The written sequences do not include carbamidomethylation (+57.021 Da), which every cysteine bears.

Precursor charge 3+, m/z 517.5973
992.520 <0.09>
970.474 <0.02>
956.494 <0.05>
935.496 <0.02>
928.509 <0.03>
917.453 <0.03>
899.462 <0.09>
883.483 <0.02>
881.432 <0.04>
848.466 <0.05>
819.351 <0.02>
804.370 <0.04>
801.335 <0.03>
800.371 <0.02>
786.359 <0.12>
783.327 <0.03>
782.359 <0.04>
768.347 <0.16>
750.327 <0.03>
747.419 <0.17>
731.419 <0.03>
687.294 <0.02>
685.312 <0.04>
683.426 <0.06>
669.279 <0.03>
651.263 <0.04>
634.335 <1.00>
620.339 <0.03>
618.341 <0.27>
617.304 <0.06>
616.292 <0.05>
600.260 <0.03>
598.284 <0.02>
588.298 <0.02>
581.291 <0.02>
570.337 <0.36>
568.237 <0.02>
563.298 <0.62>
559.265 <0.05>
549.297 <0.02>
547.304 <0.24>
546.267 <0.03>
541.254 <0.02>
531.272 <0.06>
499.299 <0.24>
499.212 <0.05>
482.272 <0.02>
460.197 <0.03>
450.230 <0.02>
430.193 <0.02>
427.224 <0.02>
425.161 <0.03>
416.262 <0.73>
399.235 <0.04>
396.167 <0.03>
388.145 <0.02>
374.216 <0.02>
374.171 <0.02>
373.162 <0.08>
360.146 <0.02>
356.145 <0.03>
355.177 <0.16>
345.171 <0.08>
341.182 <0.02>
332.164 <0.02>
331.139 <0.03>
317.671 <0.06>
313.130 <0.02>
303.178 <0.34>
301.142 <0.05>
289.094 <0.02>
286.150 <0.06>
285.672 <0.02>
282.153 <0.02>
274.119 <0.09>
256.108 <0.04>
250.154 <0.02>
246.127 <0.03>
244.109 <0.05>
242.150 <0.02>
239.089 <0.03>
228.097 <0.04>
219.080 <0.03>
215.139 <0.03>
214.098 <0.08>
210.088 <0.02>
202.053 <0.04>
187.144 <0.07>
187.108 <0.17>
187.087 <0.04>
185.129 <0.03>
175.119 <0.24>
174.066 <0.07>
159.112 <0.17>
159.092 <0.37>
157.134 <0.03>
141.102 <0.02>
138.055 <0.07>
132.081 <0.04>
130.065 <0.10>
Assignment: VSWWGSTLAM(+15.99)LQR - 0.99
Mods: oxidation on M10
Molecular formula: C70H107N19O19S
Precursor error: -0.7 ppm
Explained intensity: 71%
Source protein: E3 SUMO-protein ligase ZBED1 (ZBED1, O96006)
Location: 351-363
Protein's organism: Homo sapiens
Identified fragments: int(LA-CO) at 157.134, immonium W at 159.092, a2 at 159.112, y1 at 175.119, int(LA) at 185.129, b2 at 187.108, int(TL-CO) at 187.144, int(TL) at 215.139, int(AM(+15.99)) at 219.080, int(LQ) at 242.150, int(WG) at 244.109, y4-CH4SO++ at 250.154, int(SW-H2O) at 256.108, int(SW) at 274.119, y4++ at 282.153, y5-CH4SO++ at 285.672, y2-NH3 at 286.150, y2 at 303.178, int(WGS-H2O) at 313.130, y5++ at 317.671, int(WGS) at 331.139, int(LAM(+15.99)) at 332.164, b3-H2O at 355.177, y6++ at 374.216, y3-NH3 at 399.235, y3 at 416.262, int(SWW) at 460.197, y4-CH4SO at 499.299, a4 at 531.272, b4-H2O at 541.254, y4-NH3 at 546.267, b4 at 559.265, y4 at 563.298, y5-CH4SO at 570.337, y10-NH3++ at 581.291, b5-H2O at 598.284, b5 at 616.292, y5-NH3 at 617.304, y5 at 634.335, b6-H2O at 685.312, y6 at 747.419, b7-H2O at 786.359, b7 at 804.370, y7 at 848.466, b8 at 917.453, y8 at 935.496, b9-H2O at 970.474, y9 at 992.520

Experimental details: The sample was sourced from Homo sapiens. Digested with trypsin. Fragment ions were generated by HCD.